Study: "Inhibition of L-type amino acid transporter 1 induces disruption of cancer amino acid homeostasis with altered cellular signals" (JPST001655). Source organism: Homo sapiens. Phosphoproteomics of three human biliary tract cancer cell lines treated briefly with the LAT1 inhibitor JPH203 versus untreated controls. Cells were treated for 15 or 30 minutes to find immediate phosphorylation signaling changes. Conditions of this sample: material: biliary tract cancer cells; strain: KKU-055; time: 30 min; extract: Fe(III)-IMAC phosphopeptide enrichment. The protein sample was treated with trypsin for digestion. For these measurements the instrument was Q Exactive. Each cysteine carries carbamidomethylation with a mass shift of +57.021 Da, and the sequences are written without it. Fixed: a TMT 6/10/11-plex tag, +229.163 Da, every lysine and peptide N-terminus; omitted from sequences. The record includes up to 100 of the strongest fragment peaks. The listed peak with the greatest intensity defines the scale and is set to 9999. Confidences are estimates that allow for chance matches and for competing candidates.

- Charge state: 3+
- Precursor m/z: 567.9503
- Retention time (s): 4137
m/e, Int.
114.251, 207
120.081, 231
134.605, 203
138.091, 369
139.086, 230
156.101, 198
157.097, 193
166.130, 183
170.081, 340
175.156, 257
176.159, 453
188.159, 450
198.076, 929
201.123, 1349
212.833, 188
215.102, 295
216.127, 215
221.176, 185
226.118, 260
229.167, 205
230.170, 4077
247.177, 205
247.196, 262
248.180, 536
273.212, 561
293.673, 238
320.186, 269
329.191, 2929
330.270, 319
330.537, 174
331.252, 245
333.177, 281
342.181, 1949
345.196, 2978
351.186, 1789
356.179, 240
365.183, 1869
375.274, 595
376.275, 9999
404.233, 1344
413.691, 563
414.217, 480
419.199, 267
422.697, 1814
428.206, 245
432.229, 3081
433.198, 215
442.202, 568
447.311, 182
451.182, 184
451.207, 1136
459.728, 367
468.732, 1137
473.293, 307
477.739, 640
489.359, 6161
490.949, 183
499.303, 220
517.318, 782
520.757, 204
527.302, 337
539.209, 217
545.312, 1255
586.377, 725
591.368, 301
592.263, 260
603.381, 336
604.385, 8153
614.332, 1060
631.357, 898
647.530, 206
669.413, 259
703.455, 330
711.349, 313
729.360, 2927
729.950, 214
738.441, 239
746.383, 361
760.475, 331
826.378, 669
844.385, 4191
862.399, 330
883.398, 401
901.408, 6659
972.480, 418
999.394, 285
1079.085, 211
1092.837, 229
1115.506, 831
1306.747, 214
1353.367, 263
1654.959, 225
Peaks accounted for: 376.275 y1; 489.359 y2; 604.385 y3; 703.455 y4; 760.475 y5; 345.196 b1; 432.229 b2; 545.312 b3; 586.377 y3-18; 414.217 b2-18; 527.302 b3-18; 614.332 b4-98; 729.360 b5-98; 844.385 b6-98; 901.408 b7-98; 1115.506 b9-98; 404.233 a2; 517.318 a3; 157.097 internal-GV; 201.123 internal-SL; 215.102 internal-VD; 230.170 intact tag
Call: DSLS[+79.9663]DDGVDLK, 99%
Calculated monoisotopic mass: 1700.8276 Da | Intensity explained: 64% | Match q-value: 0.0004 | Source protein: Tyrosine-protein kinase Lyn (LYN, P07948) | Organism: Homo sapiens | Order not fixed by the main ion series: S4-D6